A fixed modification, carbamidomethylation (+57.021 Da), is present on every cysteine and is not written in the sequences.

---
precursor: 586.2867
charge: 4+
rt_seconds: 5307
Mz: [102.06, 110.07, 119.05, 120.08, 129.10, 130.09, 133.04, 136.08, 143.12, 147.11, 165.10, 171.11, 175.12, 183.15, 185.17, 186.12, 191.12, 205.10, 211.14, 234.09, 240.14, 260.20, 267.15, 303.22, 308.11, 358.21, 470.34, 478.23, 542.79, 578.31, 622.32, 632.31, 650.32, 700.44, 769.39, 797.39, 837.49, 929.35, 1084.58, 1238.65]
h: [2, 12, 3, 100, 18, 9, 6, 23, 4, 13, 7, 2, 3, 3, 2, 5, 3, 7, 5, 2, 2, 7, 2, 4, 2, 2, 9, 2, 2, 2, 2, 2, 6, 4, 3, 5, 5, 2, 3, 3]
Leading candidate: YGKETAFFCTNDAHTEPLLK
Reliability: probable
Close rivals: none in contention
Modifications: only the fixed ones
Elemental formula: C105H156N26O33S
Precursor mass error: +5.5 ppm
Backbone bonds with an ion: 8 of 19
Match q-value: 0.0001
Interpreted peaks: 102.06 is imm. E; 110.07 is imm. H; 120.08 is imm. F; 129.10 is y1-H2O; 130.09 is y1-NH3; 133.04 is imm. C(cam); 136.08 is imm. Y; 147.11 is y1; 183.15 is internal PL-CO; 186.12 is internal GK; 211.14 is internal PL; 260.20 is y2; 308.11 is internal FC; 470.34 is y4; 478.23 is b4; 622.32 is a6; 632.31 is b6-H2O; 650.32 is b6; 769.39 is a7; 797.39 is b7; 837.49 is y7; 1238.65 is y11

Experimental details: Sample conditions: organism: Treponema sp. T19; material: cell pellet. The sample was digested using trypsin. Spectrometer: Q Exactive.